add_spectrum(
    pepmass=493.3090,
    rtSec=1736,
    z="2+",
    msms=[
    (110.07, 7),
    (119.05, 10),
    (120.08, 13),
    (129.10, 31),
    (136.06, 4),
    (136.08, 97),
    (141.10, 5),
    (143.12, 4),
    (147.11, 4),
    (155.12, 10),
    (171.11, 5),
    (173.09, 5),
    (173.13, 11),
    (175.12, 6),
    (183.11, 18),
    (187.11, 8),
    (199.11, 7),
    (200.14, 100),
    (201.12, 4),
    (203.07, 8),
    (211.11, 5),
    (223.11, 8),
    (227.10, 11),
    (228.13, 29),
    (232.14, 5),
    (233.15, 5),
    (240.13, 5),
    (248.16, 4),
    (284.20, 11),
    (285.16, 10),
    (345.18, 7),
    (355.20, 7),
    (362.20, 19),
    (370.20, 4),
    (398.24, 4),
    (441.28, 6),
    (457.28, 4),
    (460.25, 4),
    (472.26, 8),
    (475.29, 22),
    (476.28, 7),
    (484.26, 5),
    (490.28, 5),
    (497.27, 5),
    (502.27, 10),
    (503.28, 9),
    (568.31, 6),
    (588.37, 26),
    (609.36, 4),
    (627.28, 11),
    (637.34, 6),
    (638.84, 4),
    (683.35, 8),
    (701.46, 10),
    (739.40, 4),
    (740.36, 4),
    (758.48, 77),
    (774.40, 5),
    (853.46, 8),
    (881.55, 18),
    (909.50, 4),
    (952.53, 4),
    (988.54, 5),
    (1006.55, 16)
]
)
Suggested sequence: NIGLLLNTK (50%); alternatively NLGLLLNTK (50%)
Observed mass: 984.603 Da
Assignments for the leading candidate: 129.10 = y1-H2O; 143.12 = int(IG-CO); 147.11 = y1; 171.11 = int(IG); 200.14 = a2; 211.11 = b2-NH3; 228.13 = b2; 248.16 = y2; 284.20 = int(IGL); 285.16 = b3; 345.18 = y3-NH3; 362.20 = y3; 398.24 = b4; 457.28 = y4-H2O; 475.29 = y4; 588.37 = y5; 701.46 = y6; 758.48 = y7

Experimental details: Derived from Desulfofundulus sp. TPOSR. Conditions of this sample: strain: TPOSR (DSM 110707); genome: GCF_011393055.1; material: cells; treatment: lactate (20 mM) as electron donor; time: mid-exponential phase. enzyme=trypsin. Fragment spectra were generated by HCD and measured on Orbitrap Exploris 480.